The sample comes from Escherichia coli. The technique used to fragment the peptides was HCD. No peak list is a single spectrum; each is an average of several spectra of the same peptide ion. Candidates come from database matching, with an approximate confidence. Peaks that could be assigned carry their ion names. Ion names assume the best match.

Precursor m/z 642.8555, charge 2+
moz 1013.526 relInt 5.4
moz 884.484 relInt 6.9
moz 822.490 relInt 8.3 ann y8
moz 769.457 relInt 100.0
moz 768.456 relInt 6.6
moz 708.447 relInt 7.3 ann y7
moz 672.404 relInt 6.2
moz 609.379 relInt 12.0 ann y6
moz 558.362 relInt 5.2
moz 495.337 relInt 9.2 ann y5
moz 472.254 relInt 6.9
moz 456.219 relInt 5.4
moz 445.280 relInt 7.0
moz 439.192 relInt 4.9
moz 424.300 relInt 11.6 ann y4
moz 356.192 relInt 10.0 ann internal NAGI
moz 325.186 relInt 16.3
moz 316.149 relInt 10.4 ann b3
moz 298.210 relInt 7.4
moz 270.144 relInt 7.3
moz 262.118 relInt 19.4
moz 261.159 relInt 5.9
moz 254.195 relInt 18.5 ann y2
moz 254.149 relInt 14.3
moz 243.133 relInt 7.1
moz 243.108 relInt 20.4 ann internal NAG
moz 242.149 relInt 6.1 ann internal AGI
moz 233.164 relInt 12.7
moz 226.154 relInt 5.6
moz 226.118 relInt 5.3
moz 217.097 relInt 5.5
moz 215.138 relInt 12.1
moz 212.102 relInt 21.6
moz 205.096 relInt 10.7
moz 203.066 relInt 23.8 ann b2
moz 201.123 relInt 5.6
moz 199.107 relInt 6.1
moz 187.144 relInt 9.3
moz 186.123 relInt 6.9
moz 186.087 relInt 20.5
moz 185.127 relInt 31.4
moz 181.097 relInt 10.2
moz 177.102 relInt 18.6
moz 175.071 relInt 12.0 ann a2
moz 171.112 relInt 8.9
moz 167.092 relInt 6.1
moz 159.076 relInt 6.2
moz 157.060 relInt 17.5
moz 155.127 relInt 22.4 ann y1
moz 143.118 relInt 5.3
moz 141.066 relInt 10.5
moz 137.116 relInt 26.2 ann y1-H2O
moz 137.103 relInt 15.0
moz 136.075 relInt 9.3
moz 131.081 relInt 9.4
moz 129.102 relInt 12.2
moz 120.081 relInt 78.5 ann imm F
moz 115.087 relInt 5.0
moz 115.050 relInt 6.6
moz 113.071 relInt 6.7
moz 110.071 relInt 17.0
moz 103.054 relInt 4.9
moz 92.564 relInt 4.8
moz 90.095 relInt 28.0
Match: SDLFNVNAGIVK(+8)
How sure: 0.99
Runners-up: none
Modifications: a heavy SILAC label on K12
Chemical formula: C51[13C]6H93N13[15N]2O18
Calculated monoisotopic mass: 1283.6965 Da
Matched intensity: 32%
Species: Escherichia coli
Residues the ladder does not order: S1-D2, G9-I10